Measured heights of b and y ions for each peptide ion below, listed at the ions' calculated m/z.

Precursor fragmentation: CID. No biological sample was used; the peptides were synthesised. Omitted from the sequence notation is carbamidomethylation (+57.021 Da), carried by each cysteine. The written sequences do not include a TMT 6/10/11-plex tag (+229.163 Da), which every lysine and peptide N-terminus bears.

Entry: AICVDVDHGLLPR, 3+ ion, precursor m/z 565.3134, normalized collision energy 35
BEGIN PEAKS
175.12	3.0 y(1)
272.17	14.0 y(2)
301.21	6.0 b(1)
346.71	82.0 y(6) 2+
385.26	20.0 y(3)
404.23	17.0 y(7) 2+
414.29	18.0 b(2)
453.76	32.0 y(8) 2+
498.34	26.0 y(4)
511.27	8.0 y(9) 2+
555.36	95.0 y(5)
560.81	1.0 y(10) 2+
570.29	8.0 b(8) 2+
574.32	23.0 b(3)
598.80	45.0 b(9) 2+
655.34	44.0 b(10) 2+
673.39	14.0 b(4)
692.42	38.0 y(6)
697.37	7.0 y(12) 2+
711.88	30.0 b(11) 2+
760.41	3.0 b(12) 2+
788.42	100.0 b(5)
807.45	31.0 y(7)
887.49	17.0 b(6)
906.52	6.0 y(8)
1002.51	52.0 b(7)
1021.54	8.0 y(9)
1120.61	1.0 y(10)
END PEAKS

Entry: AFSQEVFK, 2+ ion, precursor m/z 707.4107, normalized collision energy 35
BEGIN PEAKS
301.21	46.0 b(1)
376.28	55.0 y(1)
448.28	48.0 b(2)
523.34	100.0 y(2)
535.31	33.0 b(3)
622.41	86.0 y(3)
663.37	39.0 b(4)
751.46	48.0 y(4)
792.41	99.0 b(5)
879.51	26.0 y(5)
891.48	81.0 b(6)
966.55	80.0 y(6)
1038.55	40.0 b(7)
1113.61	69.0 y(7)
END PEAKS

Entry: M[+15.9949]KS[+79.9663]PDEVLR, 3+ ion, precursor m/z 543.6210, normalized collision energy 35
BEGIN PEAKS
175.12	5.0 y(1)
288.20	3.0 y(2)
367.74	3.0 b(2) 2+
377.21	4.0 b(1)
387.27	10.0 y(3)
451.23	11.0 b(3) 2+
499.76	5.0 b(4) 2+
516.31	54.0 y(4)
557.27	21.0 b(5) 2+
621.80	8.0 b(6) 2+
626.83	6.0 y(8) 2+
671.33	12.0 b(7) 2+
727.87	9.0 b(8) 2+
728.39	100.0 y(6)
END PEAKS

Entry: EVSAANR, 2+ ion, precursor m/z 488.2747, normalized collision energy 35
BEGIN PEAKS
175.12	29.8 y(1)
289.16	8.5 y(2)
309.17	2.1 y(6) 2+
359.21	51.1 b(1)
360.20	19.2 y(3)
431.24	21.3 y(4)
458.28	44.7 b(2)
518.27	31.9 y(5)
545.31	29.8 b(3)
616.35	70.2 b(4)
617.34	95.8 y(6)
687.39	100.0 b(5)
801.43	76.6 b(6)
END PEAKS

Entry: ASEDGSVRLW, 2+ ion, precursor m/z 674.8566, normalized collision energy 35
BEGIN PEAKS
205.10	2.0 y(1)
301.21	6.0 b(1)
318.18	2.0 y(2)
388.24	4.0 b(2)
474.28	2.0 y(3)
516.27	53.0 b(8) 2+
517.28	14.0 b(3)
572.81	14.0 b(9) 2+
573.35	6.0 y(4)
632.31	100.0 b(4)
660.38	4.0 y(5)
689.33	3.0 b(5)
717.40	97.0 y(6)
776.36	13.0 b(6)
832.43	11.0 y(7)
875.43	9.0 b(7)
961.47	3.0 y(8)
1048.51	11.0 y(9)
END PEAKS

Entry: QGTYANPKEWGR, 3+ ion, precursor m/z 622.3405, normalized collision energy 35
BEGIN PEAKS
232.14	1.0 y(2)
358.23	9.0 b(1)
415.25	3.0 b(2)
418.22	35.0 y(3)
452.76	1.0 y(5) 2+
501.29	21.0 y(6) 2+
516.30	8.0 b(3)
547.26	4.0 y(4)
558.31	7.0 y(7) 2+
593.83	12.0 y(8) 2+
659.88	17.0 b(8) 2+
675.36	6.0 y(9) 2+
679.36	10.0 b(4)
724.40	100.0 b(9) 2+
725.89	11.0 y(10) 2+
750.40	12.0 b(5)
754.40	39.0 y(11) 2+
817.44	15.0 b(10) 2+
845.95	27.0 b(11) 2+
864.44	15.0 b(6)
1001.57	5.0 y(6)
1186.65	1.0 y(8)
END PEAKS

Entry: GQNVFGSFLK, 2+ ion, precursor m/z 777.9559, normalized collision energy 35
BEGIN PEAKS
287.19	5.0 b(1)
376.28	44.0 y(1)
415.25	12.0 b(2)
489.36	26.0 y(2)
529.29	45.0 b(3)
628.36	76.0 b(4)
634.86	2.0 y(9) 2+
636.43	21.0 y(3)
723.46	16.0 y(4)
780.48	4.0 y(5)
832.45	15.0 b(6)
919.48	19.0 b(7)
927.55	100.0 y(6)
1026.62	22.0 y(7)
1066.55	26.0 b(8)
1140.66	21.0 y(8)
1179.64	42.0 b(9)
1268.72	6.0 y(9)
END PEAKS

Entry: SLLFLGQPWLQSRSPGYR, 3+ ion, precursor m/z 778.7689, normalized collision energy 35
BEGIN PEAKS
317.20	20.7 b(1)
338.18	2.4 y(2)
368.20	1.2 y(6) 2+
395.20	4.9 y(3)
411.71	8.5 y(7) 2+
430.29	34.2 b(2)
475.74	14.6 y(8) 2+
492.26	37.8 y(4)
532.29	2.4 y(9) 2+
543.37	65.9 b(3)
579.29	35.4 y(5)
625.33	4.9 y(10) 2+
673.85	20.7 y(11) 2+
690.44	100.0 b(4)
735.39	24.4 y(6)
737.88	11.0 y(12) 2+
766.39	35.4 y(13) 2+
803.52	43.9 b(5)
822.93	35.4 y(14) 2+
860.54	35.4 b(6)
878.51	50.0 b(13) 2+
896.47	97.6 y(15) 2+
922.03	26.8 b(14) 2+
950.48	6.1 y(8)
953.01	34.2 y(16) 2+
970.55	6.1 b(15) 2+
988.60	98.8 b(7)
999.06	20.7 b(16) 2+
1009.55	75.6 y(17) 2+
1063.56	2.4 y(9)
1080.59	53.7 b(17) 2+
1085.66	2.4 b(8)
1271.73	6.1 b(9)
1346.70	2.4 y(11)
1384.82	4.9 b(10)
1512.88	2.4 b(11)
END PEAKS

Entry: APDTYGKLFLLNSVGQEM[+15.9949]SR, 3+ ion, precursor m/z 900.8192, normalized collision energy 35
BEGIN PEAKS
301.21	16.7 b(1)
513.29	66.7 b(3)
596.34	16.7 b(7) 2+
652.88	33.3 b(8) 2+
723.31	16.7 y(6)
726.42	66.7 b(9) 2+
782.96	83.3 b(10) 2+
839.50	33.3 b(11) 2+
940.04	16.7 b(13) 2+
989.57	33.3 b(14) 2+
1023.45	33.3 y(9)
1094.59	100.0 y(17) 2+
1136.54	16.7 y(10)
1146.64	33.3 b(17) 2+
1200.63	100.0 y(19) 2+
1249.62	16.7 y(11)
END PEAKS